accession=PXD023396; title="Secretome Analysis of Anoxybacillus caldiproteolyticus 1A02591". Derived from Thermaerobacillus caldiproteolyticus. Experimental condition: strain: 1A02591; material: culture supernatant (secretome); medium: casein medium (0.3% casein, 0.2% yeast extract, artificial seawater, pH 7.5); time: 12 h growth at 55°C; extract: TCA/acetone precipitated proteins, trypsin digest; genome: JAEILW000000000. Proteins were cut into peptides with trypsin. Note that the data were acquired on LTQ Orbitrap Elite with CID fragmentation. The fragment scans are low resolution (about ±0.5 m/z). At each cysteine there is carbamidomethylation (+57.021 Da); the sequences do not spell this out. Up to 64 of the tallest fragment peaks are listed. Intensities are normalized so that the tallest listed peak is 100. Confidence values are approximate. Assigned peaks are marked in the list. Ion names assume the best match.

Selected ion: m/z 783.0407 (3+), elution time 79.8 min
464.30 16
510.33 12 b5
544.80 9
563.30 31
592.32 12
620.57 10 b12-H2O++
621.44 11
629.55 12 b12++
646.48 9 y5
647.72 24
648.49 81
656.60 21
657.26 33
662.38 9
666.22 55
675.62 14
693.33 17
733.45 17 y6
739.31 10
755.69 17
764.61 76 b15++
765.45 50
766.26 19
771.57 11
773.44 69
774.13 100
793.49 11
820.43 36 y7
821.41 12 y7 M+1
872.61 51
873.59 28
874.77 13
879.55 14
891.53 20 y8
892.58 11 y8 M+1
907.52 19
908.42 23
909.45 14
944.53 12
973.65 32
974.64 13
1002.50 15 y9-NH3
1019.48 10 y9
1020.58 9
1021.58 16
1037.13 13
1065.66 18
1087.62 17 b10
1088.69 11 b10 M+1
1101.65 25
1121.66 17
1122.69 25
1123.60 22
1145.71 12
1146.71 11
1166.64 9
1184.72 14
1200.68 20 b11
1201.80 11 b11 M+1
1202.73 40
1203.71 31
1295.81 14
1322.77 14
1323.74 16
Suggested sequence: QGNPLDTETMIGAQASSEQLEK - probable, 90%
Modifications: none; Calculated mass: 2346.1009 Da; Matched intensity: 21%; Bonds covered: 9 of 21; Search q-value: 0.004; Protein: Putative aldehyde dehydrogenase AldA (HNR31_001308, A0A7W0BY09); Taxon: Thermaerobacillus caldiproteolyticus; Neutral mass: 2346.100 Da; Order not shown by the fragments: Q1-L5, D6-M10, E18-K22